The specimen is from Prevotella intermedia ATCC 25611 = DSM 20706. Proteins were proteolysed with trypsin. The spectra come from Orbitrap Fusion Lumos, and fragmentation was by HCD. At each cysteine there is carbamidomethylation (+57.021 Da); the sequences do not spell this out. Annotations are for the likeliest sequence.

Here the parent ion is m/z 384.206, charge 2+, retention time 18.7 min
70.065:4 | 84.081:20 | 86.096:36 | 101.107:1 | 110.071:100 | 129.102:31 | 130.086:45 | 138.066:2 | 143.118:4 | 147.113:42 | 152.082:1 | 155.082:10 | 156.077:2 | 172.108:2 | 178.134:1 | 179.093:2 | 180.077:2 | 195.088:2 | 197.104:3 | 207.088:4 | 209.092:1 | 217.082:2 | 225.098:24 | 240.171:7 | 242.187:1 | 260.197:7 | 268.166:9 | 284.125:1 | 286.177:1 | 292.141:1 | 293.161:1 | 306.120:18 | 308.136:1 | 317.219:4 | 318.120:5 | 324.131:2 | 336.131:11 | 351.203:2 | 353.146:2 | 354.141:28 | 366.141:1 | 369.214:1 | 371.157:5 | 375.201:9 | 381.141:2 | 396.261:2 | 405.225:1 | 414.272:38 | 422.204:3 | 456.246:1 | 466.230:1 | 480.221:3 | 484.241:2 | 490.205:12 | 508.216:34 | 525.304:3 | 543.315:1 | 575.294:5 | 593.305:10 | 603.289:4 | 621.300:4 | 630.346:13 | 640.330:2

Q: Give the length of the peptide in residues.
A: 7 amino acid residues.

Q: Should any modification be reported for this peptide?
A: No, nothing to report.

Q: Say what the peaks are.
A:
- y1, 147.113
- y2, 260.197
- y3, 317.219
- y4, 414.272
- y5, 543.315
- y6, 630.346
- b2, 225.098
- b3, 354.141
- b5, 508.216
- b6, 621.300
- y1-H2O, 129.102
- y1-NH3, 130.086
- y2-H2O, 242.187
- y4-H2O, 396.261
- y5-H2O, 525.304
- b2-H2O, 207.088
- b3-H2O, 336.131
- b5-H2O, 490.205
- b6-H2O, 603.289
- a2, 197.104
- a5, 480.221
- a6, 593.305
- prec-H2O++, 375.201
- internal-PG, 155.082
- internal-SE, 217.082
- internal-PGI, 268.166
- internal-EPG, 284.125
- internal-SEPG, 371.157
- imm. P, 70.065
- imm. K-NH3, 84.081
- imm. L/I, 86.096
- imm. K, 101.107
- imm. H, 110.071

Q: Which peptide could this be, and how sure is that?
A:
#1 HSEPGIK - very high

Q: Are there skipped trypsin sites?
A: No site was missed.

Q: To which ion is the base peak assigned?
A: The ion imm. H accounts for m/z 110.071: the immonium ion of histidine.

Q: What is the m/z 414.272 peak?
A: Peak at m/z 414.272, assigned y4: the last 4 residues (PGIK), charge 1+.

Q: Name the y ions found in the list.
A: y1, y2, y3, y4, y5 and y6.